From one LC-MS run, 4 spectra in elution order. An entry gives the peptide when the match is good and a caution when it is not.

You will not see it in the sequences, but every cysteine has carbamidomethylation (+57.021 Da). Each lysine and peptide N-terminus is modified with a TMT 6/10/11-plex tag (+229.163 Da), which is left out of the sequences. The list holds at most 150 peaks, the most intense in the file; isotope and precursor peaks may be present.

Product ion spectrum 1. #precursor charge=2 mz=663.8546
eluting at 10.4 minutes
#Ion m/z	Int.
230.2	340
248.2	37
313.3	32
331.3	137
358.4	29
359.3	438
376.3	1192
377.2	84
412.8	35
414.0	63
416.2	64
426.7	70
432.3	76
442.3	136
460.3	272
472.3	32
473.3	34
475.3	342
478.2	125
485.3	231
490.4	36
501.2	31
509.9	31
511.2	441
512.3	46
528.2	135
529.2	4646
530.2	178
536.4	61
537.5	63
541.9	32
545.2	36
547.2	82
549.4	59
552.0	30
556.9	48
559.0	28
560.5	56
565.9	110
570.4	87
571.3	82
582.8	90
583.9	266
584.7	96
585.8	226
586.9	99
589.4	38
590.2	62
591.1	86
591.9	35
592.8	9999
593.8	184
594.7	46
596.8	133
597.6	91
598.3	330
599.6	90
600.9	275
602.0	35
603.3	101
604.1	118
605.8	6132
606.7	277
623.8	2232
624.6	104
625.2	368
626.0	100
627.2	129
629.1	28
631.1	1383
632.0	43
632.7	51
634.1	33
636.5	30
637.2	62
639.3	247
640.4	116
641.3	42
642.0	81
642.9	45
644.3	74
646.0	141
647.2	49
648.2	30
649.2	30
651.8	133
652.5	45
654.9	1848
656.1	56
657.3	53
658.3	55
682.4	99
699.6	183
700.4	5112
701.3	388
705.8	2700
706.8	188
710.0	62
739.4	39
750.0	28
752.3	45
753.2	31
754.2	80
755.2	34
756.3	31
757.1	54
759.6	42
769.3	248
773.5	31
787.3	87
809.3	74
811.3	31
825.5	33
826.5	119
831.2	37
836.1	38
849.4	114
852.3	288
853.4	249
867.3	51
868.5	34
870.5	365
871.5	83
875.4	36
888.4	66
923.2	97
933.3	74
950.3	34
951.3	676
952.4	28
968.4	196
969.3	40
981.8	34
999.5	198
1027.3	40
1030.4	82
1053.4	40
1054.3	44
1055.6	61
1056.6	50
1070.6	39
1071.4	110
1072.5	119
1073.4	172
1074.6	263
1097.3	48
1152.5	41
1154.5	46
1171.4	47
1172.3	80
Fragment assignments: 376.3 y1 +K; 475.3 y2 +V; 700.4 y4 +PQ; 460.3 b2 +ET; 852.3 b5 +S[+79.9663]PQ; 951.3 b6 +V; 769.3 y5-H3PO4; 870.5 y6-H3PO4; 529.2 b3-H3PO4; 853.4 b6-H3PO4; 654.9 precursor-H2O^2; 377.2 y1 M+1; 530.2 b3-H3PO4 M+1; 701.3 y4 M+1; 871.5 y6-H3PO4 M+1; 952.4 b6 M+1
Proposed sequence: ETS[+79.9663]PQVK
Confidence: confident
Formula: C49[13C]8H98N11[15N]2O20P
Precursor neutral mass: 1325.695 Da
Stretches of unproven order: E1-T2, P4-Q5

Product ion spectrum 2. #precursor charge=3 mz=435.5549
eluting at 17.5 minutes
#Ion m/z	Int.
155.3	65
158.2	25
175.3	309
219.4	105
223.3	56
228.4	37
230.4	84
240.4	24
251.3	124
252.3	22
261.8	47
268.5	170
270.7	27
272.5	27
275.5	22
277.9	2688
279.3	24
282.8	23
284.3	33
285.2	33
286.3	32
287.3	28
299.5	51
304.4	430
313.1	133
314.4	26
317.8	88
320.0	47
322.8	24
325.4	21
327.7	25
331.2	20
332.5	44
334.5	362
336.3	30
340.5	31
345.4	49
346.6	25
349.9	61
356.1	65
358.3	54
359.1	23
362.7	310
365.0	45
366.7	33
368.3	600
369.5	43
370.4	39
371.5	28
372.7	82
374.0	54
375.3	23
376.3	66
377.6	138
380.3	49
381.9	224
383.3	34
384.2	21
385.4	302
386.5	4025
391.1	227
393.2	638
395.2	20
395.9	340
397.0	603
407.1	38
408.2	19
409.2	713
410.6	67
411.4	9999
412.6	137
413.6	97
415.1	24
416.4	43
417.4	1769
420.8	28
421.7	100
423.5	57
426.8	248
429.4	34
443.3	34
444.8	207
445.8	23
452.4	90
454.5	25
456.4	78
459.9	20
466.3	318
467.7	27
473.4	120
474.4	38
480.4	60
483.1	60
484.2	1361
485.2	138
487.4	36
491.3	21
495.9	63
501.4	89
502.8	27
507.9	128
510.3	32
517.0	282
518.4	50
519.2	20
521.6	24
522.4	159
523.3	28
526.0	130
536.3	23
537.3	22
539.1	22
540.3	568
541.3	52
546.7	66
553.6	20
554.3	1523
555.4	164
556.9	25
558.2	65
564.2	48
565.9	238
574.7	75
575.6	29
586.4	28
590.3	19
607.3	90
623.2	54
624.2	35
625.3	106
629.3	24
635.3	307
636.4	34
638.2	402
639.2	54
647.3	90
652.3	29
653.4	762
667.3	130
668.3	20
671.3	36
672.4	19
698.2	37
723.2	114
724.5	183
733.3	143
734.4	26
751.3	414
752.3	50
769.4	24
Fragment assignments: 175.3 y1 +R; 417.4 y3 +LE; 554.3 y4 +H; 277.9 y4^2; 334.5 y5^2 +I; 362.7 y6^2 +G; 411.4 y7^2 +P; 484.2 b2 +SS[+79.9663]; 638.2 b4 +PG; 751.3 b5 +I; 444.8 b6^2 +H; 565.9 b8^2 +LE; 466.3 b2-H2O; 540.3 b4-H3PO4; 653.4 b5-H3PO4; 395.9 b6-H3PO4^2; 517.0 b8-H3PO4^2; 485.2 b2 M+1; 541.3 b4-H3PO4 M+1; 555.4 y4 M+1; 639.2 b4 M+1; 752.3 b5 M+1
Proposed sequence: SS[+79.9663]PGIHLER
Confidence: leaning
Alternative assignments: S[+79.9663]SPGIHLER - doubtful
The fragments leave the site open.
Precursor neutral mass: 1303.643 Da

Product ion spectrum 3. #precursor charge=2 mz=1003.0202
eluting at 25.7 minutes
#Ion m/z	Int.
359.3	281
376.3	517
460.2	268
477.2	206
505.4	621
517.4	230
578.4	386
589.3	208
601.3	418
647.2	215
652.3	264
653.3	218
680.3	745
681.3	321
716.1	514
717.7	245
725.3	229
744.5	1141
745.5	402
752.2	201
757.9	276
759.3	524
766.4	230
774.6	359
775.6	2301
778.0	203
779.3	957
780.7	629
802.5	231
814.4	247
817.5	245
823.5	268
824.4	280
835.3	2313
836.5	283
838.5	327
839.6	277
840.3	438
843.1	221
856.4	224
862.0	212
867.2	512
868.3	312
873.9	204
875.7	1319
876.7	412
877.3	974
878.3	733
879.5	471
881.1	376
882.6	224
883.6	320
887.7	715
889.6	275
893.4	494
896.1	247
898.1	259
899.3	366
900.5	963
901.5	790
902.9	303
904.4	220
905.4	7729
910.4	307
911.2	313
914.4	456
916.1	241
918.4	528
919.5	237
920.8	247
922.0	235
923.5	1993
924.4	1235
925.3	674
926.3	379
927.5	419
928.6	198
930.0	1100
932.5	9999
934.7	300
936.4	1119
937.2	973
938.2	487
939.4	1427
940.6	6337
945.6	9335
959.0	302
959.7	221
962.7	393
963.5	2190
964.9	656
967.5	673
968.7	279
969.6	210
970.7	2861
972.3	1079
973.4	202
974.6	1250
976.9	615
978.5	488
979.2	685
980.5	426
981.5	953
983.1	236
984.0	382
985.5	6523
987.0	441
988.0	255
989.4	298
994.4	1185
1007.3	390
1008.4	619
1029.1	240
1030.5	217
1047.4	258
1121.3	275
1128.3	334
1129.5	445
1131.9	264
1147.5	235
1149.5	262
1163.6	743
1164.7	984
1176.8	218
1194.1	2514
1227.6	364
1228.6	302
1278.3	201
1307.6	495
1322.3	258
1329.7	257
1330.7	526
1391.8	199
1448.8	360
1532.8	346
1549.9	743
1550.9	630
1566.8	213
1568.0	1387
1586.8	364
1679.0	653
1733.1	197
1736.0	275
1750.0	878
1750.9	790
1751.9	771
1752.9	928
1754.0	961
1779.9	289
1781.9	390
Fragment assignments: 376.3 y1 +K; 477.2 y2 +T; 578.4 y3 +T; 517.4 b3 +ETG; 680.3 b4 +Y; 779.3 b5 +V; 1163.6 b8 +VER; 744.5 y5-H3PO4; 900.5 y6-H3PO4; 980.5 y6-H2O; 981.5 y6-NH3; 989.4 b7-H2O; 1329.7 b10-H3PO4; 652.3 a4; 681.3 b4 M+1
Proposed sequence: ETGYVVERPS[+79.9663]TTK
Confidence: tentative
Alternative assignments: ETGYVVERPSTT[+79.9663]K - tentative; ETGYVVERPST[+79.9663]TK - doubtful
The fragments leave the site open.
Precursor neutral mass: 2004.026 Da

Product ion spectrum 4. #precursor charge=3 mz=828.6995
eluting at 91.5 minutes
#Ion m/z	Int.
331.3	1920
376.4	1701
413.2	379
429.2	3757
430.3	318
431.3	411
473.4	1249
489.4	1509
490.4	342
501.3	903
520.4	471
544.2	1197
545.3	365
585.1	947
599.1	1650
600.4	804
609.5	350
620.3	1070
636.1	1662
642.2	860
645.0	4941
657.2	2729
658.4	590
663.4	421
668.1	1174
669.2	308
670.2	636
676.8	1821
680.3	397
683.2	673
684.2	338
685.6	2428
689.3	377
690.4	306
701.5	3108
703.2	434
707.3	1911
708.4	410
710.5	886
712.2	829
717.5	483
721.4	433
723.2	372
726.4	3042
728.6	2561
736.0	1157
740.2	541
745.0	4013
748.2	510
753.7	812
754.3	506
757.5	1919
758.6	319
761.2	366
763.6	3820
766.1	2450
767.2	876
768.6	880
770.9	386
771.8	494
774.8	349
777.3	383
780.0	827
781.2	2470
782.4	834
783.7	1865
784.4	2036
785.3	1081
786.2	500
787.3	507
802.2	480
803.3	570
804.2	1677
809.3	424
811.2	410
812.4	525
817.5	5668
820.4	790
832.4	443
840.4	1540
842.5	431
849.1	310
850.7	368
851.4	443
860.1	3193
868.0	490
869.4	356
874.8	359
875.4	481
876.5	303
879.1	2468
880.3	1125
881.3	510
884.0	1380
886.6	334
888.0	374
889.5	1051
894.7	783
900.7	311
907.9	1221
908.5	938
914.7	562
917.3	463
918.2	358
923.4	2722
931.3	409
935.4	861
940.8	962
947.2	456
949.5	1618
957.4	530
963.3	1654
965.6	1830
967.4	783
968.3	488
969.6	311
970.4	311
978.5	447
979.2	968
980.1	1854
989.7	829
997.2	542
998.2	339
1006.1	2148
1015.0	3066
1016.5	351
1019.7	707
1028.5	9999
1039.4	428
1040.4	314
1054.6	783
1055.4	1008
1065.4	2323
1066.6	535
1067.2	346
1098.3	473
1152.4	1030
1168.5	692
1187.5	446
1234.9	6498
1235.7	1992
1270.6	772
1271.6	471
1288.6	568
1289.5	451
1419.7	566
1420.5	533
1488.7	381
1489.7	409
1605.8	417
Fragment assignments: 429.2 y3 +SS[+79.9663]R; 599.1 y5 +GI; 766.1 y6 +S[+79.9663]; 1065.4 y9 +SVI; 431.3 b2 +NS; 544.2 b3 +L; 657.2 b4 +L; 842.5 b7 +AGG; 957.4 b8 +D; 1187.5 b10 +DD; 1288.6 b11 +T; 645.0 b11^2; 1419.7 b12 +M; 710.5 b12^2; 753.7 b13^2 +S; 1605.8 b14 +V; 860.1 b15^2 +I; 1028.5 b18^2 +S[+79.9663]GI; 501.3 y5-H3PO4; 668.1 y6-H3PO4; 781.2 y7-H3PO4; 967.4 y9-H3PO4; 600.4 y11-H3PO4^2; 1055.4 b9-NH3; 701.5 b12-H2O^2; 745.0 b13-H2O^2; 879.1 y7 or y16^2; 430.3 y3 M+1; 545.3 b3 M+1; 658.4 b4 M+1; 669.2 y6-H3PO4 M+1; 767.2 y6 M+1; 968.3 y9-H3PO4 M+1; 1066.6 y9 M+1; 1289.5 b11 M+1; 1420.5 b12 M+1
Proposed sequence: NSLLAGGDDDTMSVIS[+79.9663]GISS[+79.9663]R
Confidence: tentative
Alternative assignments: NSLLAGGDDDTMSVIS[+79.9663]GIS[+79.9663]SR - tentative
The fragments leave the site open.
Precursor neutral mass: 2483.077 Da

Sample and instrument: Source organism: Homo sapiens. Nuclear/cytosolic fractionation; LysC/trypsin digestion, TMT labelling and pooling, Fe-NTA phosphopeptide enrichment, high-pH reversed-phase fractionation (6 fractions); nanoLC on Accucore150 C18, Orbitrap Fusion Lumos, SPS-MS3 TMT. Protease: trypsin. Instrument and fragmentation method: Orbitrap Fusion Lumos, CID. Fragment masses are of low resolution, good to about 0.5 m/z.